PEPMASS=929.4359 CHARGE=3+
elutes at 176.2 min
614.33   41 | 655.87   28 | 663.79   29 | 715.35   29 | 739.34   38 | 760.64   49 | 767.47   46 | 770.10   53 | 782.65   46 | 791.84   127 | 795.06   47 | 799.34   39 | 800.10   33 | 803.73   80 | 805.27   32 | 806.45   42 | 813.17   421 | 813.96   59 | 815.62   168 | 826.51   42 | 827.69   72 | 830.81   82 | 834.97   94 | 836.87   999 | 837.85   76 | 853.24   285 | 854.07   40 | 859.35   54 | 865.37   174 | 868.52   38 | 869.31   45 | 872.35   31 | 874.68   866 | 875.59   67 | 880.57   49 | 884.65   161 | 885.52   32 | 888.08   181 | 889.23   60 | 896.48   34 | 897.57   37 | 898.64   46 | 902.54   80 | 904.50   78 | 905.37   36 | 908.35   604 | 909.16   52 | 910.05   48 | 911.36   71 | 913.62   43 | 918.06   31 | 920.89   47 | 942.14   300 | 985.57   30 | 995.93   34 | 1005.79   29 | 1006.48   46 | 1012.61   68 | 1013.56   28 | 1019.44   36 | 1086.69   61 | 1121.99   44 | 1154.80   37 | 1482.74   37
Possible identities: {"[TMT6plex]-SPSIVLADADM[Oxidation]DHAVDQC[Carbamidomethyl]HEALF": 0.90}
Monoisotopic mass: 2785.2890 Da
Explained intensity: 54%
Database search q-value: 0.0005
Source protein: Aldehyde dehydrogenase X, mitochondrial (Aldh1b1, Q66HF8)
Position in protein: 292-314
Taxon: Rattus norvegicus
Termini: one end was not made by the enzyme
Interpreted peaks:
b4	614.33
y11(2+)	663.79
y21(3+)	791.84
y13(2+)	795.06
b20(3+)	813.17
b6	826.51
b21-H2O(3+)	830.81
b14(2+)	834.97
b21(3+)	836.87
b22(3+)	874.68
b15(2+)	884.65
y15(2+)	888.08
b7	897.57
y7	904.50
y7 13C	905.37
b16(2+)	942.14
b8	1012.61
b8 13C	1013.56
y8	1019.44

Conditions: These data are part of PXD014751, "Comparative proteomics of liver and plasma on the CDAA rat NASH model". Sample organism: Rattus norvegicus. Recorded for this sample: strain: Han Wistar (RjHan:WI); time: 12 weeks on diet; diet: CDAA and CSAA animals mixed in one TMT plex. The proteins had been digested by trypsin. Measured on Orbitrap Fusion Lumos (CID). Fragment masses are of low resolution, good to about 0.5 m/z.